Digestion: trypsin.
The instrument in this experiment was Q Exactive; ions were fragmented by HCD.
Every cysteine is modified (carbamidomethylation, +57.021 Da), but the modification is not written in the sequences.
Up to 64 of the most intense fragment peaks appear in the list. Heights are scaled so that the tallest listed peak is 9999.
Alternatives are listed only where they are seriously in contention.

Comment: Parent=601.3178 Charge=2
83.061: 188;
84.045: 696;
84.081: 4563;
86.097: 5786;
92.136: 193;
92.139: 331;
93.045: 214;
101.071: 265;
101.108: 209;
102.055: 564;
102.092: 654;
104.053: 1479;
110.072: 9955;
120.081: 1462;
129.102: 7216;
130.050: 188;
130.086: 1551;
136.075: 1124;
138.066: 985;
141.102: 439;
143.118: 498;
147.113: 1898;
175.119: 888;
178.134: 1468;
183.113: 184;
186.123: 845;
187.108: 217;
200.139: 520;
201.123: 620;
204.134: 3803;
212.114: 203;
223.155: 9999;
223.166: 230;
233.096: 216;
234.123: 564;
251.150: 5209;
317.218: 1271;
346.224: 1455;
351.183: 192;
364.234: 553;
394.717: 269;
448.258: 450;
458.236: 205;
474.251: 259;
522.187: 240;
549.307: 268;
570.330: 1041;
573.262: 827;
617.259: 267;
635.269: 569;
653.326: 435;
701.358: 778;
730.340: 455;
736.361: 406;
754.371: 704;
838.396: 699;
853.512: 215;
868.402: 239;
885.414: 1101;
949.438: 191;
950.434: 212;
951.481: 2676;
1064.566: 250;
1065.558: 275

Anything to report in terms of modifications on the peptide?
No, none.

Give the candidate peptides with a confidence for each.
HILSSDTMIGK
Estimated confidence: firm

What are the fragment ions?
y1 147.113, y2 204.134, y3 317.218, y4 448.258, y5 549.307, y8 838.396, y9 951.481, y10 1064.566, b2 251.150, b3 364.234, b6 653.326, b7 754.371, b8 885.414, y1-H2O 129.102, y1-NH3 130.086, y2-H2O 186.123, y2-NH3 187.108, b3-H2O 346.224, b7-H2O 736.361, a2 223.155, internal LS-H2O 183.113, internal LS 201.123, internal TM 233.096, Imm-K-NH3 84.081, Imm-L/I 86.097, Imm-K 101.108, Imm-M 104.053, Imm-H 110.072

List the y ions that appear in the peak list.
y1, y2, y3, y4, y5, y8, y9 and y10.